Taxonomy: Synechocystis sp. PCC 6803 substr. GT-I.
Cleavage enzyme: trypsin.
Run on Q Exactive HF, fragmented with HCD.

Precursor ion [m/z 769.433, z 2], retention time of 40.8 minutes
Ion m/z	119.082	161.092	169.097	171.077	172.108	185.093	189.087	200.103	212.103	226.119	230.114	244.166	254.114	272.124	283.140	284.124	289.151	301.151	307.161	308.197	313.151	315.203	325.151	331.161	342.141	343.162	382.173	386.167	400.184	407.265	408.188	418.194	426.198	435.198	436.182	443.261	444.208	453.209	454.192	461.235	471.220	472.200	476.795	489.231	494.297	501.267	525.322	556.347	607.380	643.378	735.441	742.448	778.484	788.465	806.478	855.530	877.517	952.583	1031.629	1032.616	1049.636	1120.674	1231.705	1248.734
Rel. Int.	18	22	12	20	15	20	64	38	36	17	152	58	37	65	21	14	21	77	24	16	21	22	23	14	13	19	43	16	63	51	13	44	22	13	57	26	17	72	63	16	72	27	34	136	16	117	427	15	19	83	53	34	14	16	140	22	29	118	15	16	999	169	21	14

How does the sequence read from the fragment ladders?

Taking the precursor at m/z 769.433 with its charge of 2+, we get a neutral mass of 1536.851 Da.

y series, read from the C-terminus, beginning at water plus a proton (19.018):
y2 244.166: +225.148 = tentatively K + P, order unknown
y3 315.203: +71.037 = A
y4 443.261: +128.058 = Q
y5 556.347: +113.086 = L/I
y6 643.378: +87.031 = S
y7 742.448: +99.070 = V
y8 855.530: +113.082 = L/I
y9 952.583: +97.053 = P
y10 1049.636: +97.053 = P
y11 1120.674: +71.038 = A
y12 1248.734: +128.060 = Q
Subtracting the last y ion from MH+: 289.12 = a stretch that the mass alone does not identify

b ladder from the N-terminus, baseline proton = 1.007:
b2 189.087: +188.080 = tentatively G + M, or S + T, order unknown
b4 418.194: +229.107 = tentatively Q + T, order unknown
b5 489.231: +71.037 = A

b 189.087 plus y 1248.734 differs from the neutral mass plus two protons by 101.05 = T

Together the steps give {188.080}TQAPPLVSLQA{225.148}, with each open stretch written as its mass. L is written for L/I.

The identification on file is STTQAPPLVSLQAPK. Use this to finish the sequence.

188.080 = ST (calculated 188.080)
225.148 = PK (calculated 225.148)
The whole peptide comes to 1536.851 Da, against 1536.851 measured.

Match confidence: 0.99
Labelled peaks: 244.166 y2 +PK, 315.203 y3 +A, 443.261 y4 +Q, 556.347 y5 +L, 643.378 y6 +S, 742.448 y7 +V, 855.530 y8 +L, 952.583 y9 +P, 476.795 y9++, 1049.636 y10 +P, 525.322 y10++, 1120.674 y11 +A, 1248.734 y12 +Q, 189.087 b2 +ST, 418.194 b4 +TQ, 489.231 b5 +A, 1031.629 y10-H2O, 1032.616 y10-NH3, 1231.705 y12-NH3, 171.077 b2-H2O, 272.124 b3-H2O, 400.184 b4-H2O, 471.220 b5-H2O, 472.200 b5-NH3, 161.092 a2, 461.235 a5, 169.097 internal AP, 172.108 internal QA-CO, 200.103 internal QA, 212.103 internal TQ-H2O, 230.114 internal TQ, 283.140 internal TQA-H2O, 301.151 internal TQA, 308.197 internal PPL, 313.151 internal TTQ-H2O, 331.161 internal TTQ, 407.265 internal PPLV, 494.297 internal PPLVS, 607.380 internal PPLVSL